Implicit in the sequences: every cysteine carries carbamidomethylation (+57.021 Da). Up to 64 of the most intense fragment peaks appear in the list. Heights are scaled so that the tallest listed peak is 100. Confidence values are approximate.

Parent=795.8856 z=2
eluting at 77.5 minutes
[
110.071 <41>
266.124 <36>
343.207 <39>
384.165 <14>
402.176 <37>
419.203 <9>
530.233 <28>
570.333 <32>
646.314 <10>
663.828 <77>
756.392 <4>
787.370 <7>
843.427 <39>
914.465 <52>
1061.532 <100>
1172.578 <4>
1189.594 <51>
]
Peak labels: y3+ 343.207 | y5+ 570.333 | y7+ 756.392 | y8+ 843.427 | y9+ 914.465 | y10+ 1061.532 | y11+ 1189.594 | y12++ 663.828 | b3+ 402.176 | b4+ 530.233 | b3-H2O+ 384.165 | prec-NH3++ 787.370 | internal HQ 266.124 | imm. H 110.071
First choice: YTHQFASADNIPAR (confident)
PTMs: none
Taxon: Pseudomonas putida
Precursor neutral mass: 1589.757 Da
Order not shown by the fragments: Y1-T2, A8-D9, N10-I11, P12-R14

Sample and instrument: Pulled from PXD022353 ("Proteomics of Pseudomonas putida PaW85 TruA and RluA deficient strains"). Sample species: Pseudomonas putida KT2440. Sample conditions: strain: PaW85 (KT2440 isogenic); material: whole cells; genotype: wild type; medium: M9 glucose + casamino acids; time: mid-log phase. Proteolysis: trypsin. The mass spectrometer used for acquisition was LTQ Orbitrap XL.